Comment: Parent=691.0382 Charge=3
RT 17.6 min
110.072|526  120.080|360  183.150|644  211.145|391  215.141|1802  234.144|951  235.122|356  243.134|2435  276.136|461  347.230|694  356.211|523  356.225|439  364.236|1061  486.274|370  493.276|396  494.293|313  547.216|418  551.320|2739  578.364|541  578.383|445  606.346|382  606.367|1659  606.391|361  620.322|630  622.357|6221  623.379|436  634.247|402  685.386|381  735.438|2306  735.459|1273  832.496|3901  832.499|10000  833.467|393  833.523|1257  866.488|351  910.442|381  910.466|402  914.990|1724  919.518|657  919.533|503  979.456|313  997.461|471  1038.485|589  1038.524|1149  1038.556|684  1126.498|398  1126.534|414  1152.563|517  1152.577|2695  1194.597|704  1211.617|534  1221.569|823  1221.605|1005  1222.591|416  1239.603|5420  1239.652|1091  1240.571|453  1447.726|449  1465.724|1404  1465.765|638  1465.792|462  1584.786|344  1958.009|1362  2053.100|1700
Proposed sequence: IELLHPYGDNSPIAGFLSK
Match probability: 99%
Calculated monoisotopic mass: 2070.0786 Da
Bonds covered: 14 of 18
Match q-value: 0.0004
Source protein: Methylmalonyl-CoA epimerase, mitochondrial (A0A0K0DX37)
Observed mass: 2070.093 Da
Peak identities: 622.357 -> y6; 1239.603 -> b11; 832.496 -> y8; 551.320 -> y5; 243.134 -> b2; 735.438 -> y7; 215.141 -> a2; 914.990 -> y17²⁺; 606.367 -> b5; 1465.724 -> y14; 1958.009 -> y18; 1038.524 -> b9; 364.236 -> int LLH; 1221.605 -> b11-H2O; 234.144 -> y2; 347.230 -> y3; 919.518 -> y9; 183.150 -> int PI-CO; 578.364 -> a5; 110.072 -> imm. H; 1152.563 -> b10; 276.136 -> int AGF; 1447.726 -> y14-H2O; 356.225 -> b3; 547.216 -> int PYGDN; 1222.591 -> b11-NH3; 634.247 -> int PYGDNS; 910.466 -> b17-H2O²⁺; 493.276 -> int ELLH; 211.145 -> int PI; 486.274 -> int PIAGF; 120.080 -> imm. F; 235.122 -> int HP; 866.488 -> b7; 1584.786 -> y15-H2O; 494.293 -> y4

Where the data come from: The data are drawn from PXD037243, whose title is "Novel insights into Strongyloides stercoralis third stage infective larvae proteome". Organism: Strongyloides stercoralis. Protease for the digest: trypsin. Analysis was carried out on TripleTOF 5600.